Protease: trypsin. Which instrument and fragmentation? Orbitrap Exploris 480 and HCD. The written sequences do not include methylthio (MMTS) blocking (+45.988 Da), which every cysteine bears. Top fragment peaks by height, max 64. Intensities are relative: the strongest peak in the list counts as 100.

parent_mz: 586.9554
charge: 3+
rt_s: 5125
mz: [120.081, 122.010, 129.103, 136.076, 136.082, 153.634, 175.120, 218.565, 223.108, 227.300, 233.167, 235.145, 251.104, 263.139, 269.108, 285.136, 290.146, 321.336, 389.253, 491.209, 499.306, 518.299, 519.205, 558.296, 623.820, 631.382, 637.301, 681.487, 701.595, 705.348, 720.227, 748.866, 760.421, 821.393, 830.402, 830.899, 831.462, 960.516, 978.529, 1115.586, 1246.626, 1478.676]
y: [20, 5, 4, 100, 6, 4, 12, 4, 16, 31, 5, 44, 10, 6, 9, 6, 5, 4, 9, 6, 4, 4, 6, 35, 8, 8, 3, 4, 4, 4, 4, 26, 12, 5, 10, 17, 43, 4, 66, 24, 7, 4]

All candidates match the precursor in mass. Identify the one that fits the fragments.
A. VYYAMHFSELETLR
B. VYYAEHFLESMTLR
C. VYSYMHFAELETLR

Best fit: C

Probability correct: 0.99
Fragment annotation: 136.076 Y immonium, 978.529 y8, 235.145 a2, 831.462 y7, 558.296 y9 2+, 748.866 y12 2+, 1115.586 y9, 120.081 F immonium, 830.899 y13 2+ isotope, 223.108 int(YS-CO), 760.421 y6, 175.120 y1, 830.402 y13 2+, 251.104 int(YS), 269.108 int(MH), 389.253 y3, 631.382 y5, 623.820 y10 2+, 1246.626 y10, 263.139 b2, 519.205 int(SYMH), 285.136 int(HF), 821.393 y13-H2O 2+, 960.516 y8-H2O, 705.348 y11 2+, 518.299 y4